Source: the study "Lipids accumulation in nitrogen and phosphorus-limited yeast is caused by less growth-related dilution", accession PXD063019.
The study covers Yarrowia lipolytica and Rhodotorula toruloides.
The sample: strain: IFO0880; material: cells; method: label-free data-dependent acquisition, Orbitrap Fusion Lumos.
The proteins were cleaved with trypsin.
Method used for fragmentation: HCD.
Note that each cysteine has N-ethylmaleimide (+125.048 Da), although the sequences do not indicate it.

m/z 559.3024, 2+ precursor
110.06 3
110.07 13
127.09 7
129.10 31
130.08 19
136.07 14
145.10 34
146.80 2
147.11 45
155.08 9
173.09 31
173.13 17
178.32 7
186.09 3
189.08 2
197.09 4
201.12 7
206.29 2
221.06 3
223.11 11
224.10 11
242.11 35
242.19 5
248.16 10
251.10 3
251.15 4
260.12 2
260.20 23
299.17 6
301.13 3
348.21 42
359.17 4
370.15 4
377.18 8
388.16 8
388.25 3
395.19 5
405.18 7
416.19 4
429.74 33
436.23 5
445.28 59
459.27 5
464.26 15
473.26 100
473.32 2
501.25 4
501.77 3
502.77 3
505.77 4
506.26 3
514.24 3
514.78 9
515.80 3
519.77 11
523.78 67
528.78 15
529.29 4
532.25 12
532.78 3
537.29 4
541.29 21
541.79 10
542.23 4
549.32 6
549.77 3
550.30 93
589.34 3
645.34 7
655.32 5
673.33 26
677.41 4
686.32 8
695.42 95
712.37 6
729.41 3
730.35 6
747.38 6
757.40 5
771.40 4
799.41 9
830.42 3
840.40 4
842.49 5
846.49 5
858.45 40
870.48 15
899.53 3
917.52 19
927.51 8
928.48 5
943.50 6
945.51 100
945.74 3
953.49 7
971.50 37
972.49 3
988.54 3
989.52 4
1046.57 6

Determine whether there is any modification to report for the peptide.
None.

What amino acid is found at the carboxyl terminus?
K, lysine.

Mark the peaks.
{"y(1)": 147.11, "y(2)": 260.20, "y(3)": 388.25, "y(4)": 445.28, "y(6)": 695.42, "y(6)(2+)": 348.21, "y(7)(2+)": 429.74, "y(8)": 945.51, "y(8)(2+)": 473.26, "y(9)": 1046.57, "y(9)(2+)": 523.78, "b(2)": 173.09, "b(3)": 260.12, "b(6)": 673.33, "b(7)": 730.35, "b(9)": 971.50, "y(1)-H2O": 129.10, "y(1)-NH3": 130.08, "y(2)-H2O": 242.19, "y(8)-H2O": 927.51, "y(8)-NH3": 928.48, "y(8)-H2O(2+)": 464.26, "y(9)-H2O(2+)": 514.78, "b(2)-H2O": 155.08, "b(3)-H2O": 242.11, "b(4)-H2O": 405.18, "b(5)-H2O": 542.23, "b(6)-H2O": 655.32, "b(8)-H2O": 840.40, "b(9)-H2O": 953.49, "a(2)": 145.10, "a(6)": 645.34, "p-H2O(2+)": 550.30, "int GQ": 186.09, "int TS": 189.08, "int SY-CO": 223.11, "int SY": 251.10, "int HL": 251.15, "int LGQ": 299.17, "int YH": 301.13, "int SYH-H2O": 370.15, "int SYH": 388.16, "int HLGQ": 436.23, "int SYHL": 501.25, "H immonium": 110.07, "Y immonium": 136.07}

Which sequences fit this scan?
ATSYHLGQLK
Match confidence: 99%